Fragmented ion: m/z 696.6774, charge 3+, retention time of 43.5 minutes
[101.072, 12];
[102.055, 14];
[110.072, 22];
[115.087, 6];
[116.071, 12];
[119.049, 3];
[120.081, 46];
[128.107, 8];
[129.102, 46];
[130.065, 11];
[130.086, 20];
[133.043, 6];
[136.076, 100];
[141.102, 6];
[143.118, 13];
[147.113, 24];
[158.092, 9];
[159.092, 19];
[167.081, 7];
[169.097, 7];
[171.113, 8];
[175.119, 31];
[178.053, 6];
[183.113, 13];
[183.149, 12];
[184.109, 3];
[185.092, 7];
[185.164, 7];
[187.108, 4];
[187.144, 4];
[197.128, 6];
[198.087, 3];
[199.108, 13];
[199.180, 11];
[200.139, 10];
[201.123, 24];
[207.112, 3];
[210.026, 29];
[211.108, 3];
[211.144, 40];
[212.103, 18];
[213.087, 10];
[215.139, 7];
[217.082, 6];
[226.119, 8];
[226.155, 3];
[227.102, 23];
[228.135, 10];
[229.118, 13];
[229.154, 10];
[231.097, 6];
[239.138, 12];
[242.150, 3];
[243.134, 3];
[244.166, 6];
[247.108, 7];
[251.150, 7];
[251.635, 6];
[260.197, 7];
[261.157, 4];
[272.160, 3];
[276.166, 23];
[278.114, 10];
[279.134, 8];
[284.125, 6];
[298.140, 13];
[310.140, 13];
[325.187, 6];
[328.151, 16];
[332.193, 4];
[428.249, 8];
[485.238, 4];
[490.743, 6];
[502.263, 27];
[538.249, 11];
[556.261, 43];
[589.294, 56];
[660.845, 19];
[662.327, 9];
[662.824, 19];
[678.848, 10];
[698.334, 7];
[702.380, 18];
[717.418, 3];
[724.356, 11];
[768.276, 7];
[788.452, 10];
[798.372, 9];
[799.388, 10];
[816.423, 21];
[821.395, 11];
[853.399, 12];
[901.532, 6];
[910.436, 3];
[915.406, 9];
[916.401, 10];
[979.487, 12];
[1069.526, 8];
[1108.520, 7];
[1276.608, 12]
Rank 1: [Acetyl]-TLPETLDPAEYNISPETR
ID confidence: secure
PTMs: acetylation on the N-terminus | Precursor mass error: +2.1 ppm | Source protein: NADH dehydrogenase [ubiquinone] 1 beta subcomplex subunit 4 (NDUFB4, O95168) | Precursor neutral mass: 2087.010 Da
Interpreted peaks:
| m/z | ion |
|---|---|
| 136.08 | imm Y |
| 589.29 | y5 |
| 556.26 | int(PETLD) |
| 175.12 | y1 |
| 502.26 | y4 |
| 276.17 | y2 |
| 816.42 | y7 |
| 702.38 | y6 |
| 328.15 | int(PET) |
| 102.06 | imm E |
| 298.14 | int(PAE) |
| 310.14 | int(PET-H2O) |
| 239.14 | b2-H2O |
| 979.49 | y8 |
| 116.07 | a1 |
| 1276.61 | y11 |
| 229.15 | a2 |
| 799.39 | y7-NH3 |
| 158.09 | y1-NH3 |
| 1108.52 | y9 |
| 251.64 | y4++ |
| 284.13 | int(DPA) |
| 485.24 | y4-NH3 |

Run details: The sample derives from Homo sapiens. The sample: material: ejaculated spermatozoa. Cleavage enzyme: trypsin. Fragmentation mode: HCD.